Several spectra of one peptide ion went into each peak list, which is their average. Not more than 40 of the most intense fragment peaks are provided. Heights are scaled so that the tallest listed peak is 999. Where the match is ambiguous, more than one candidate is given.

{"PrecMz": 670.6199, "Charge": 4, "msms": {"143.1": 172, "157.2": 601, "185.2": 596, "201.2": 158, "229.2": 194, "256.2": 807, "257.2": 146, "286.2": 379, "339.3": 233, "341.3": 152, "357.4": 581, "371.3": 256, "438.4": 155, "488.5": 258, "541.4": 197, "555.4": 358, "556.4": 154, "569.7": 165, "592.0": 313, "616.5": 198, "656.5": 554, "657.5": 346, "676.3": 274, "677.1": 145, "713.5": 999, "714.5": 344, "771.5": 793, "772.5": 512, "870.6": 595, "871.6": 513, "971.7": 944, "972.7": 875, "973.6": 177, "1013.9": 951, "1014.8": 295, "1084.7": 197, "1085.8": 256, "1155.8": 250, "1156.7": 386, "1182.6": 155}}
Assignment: AAIDLGIPEAIHQHGGTATLPQIVTR
How sure: 0.90
Chemical formula: C118H195N35O36; Cleavages seen: 10 of 25
Interpreted peaks: 143.1 b2 | 157.2 y1-18 | 256.2 b3 | 371.3 b4 | 488.5 y4 | 541.4 b6 | 616.5 y5 | 656.5 b20^3 or b13-18^2 | 676.3 y13^2 or y19^3 | 713.5 y6 | 714.5 y6 13C | 870.6 y25^3 | 1013.9 y19^2 | 1156.7 y11

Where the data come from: Taxon: Zea mays. The fragments were produced by HCD. MS2 resolution: low (0.5 m/z tolerance).